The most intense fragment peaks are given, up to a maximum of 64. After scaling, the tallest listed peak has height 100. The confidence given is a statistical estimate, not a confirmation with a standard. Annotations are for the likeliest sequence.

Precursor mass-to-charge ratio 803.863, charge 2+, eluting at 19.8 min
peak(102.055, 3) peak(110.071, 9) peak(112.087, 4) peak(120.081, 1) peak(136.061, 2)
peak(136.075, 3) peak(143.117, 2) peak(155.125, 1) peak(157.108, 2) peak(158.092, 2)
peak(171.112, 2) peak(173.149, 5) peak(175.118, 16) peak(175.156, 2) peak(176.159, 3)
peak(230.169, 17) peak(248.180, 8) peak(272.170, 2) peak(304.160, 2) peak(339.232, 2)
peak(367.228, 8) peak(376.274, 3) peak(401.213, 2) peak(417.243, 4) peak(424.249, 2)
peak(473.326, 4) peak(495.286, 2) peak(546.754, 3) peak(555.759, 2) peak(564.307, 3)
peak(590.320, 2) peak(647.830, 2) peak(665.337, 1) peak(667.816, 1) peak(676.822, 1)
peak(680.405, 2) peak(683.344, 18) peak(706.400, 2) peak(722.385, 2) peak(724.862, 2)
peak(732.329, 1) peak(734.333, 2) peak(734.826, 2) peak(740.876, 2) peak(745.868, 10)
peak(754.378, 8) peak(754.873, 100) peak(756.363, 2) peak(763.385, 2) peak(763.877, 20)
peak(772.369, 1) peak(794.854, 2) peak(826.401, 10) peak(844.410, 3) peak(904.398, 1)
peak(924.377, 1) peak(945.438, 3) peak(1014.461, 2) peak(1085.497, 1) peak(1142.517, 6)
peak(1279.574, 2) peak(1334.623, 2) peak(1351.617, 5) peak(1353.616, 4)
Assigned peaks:
- y1, 175.12
- y2, 304.16
- y3, 417.24
- y5, 683.34
- y7, 945.44
- b1, 367.23
- b2, 424.25
- b3, 495.29
- b6, 924.38
- y1-H2O, 157.11
- y1-NH3, 158.09
- y5-H2O, 665.34
- y8-H3PO4, 1014.46
- y9-H3PO4, 1085.50
- y10-H3PO4, 1142.52
- b4-H3PO4, 564.31
- b6-H3PO4, 826.40
- b8-H3PO4²⁺, 546.75
- b10-H3PO4, 1334.62
- b10-H3PO4²⁺, 667.82
- a1, 339.23
- parent-H3PO4²⁺, 754.87
- parent-H2O²⁺, 794.85
- E immonium, 102.06
- H immonium, 110.07
- R-NH3 immonium, 112.09
- F immonium, 120.08
- cleaved tag, 230.17
Proposed peptides:
1) [TMT6plex]-HGAS[Phospho]FDHELER: 0.99
Modifications: a TMT 6/10/11-plex tag on the N-terminus and phosphorylation on S4
Calculated mass: 1605.7140 Da
Neutral mass: 1605.711 Da

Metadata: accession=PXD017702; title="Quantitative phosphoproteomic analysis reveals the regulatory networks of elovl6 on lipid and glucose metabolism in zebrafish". Organism(s): Danio rerio. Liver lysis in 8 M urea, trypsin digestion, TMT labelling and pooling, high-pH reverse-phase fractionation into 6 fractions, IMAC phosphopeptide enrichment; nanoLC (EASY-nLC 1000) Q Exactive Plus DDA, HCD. Experimental condition: material: liver; extract: IMAC phosphopeptide enrichment; tmt mix: wild type and elovl6 knockout livers. Peptides were produced with trypsin as the protease. Mass spectrometer Q Exactive Plus, fragmentation HCD.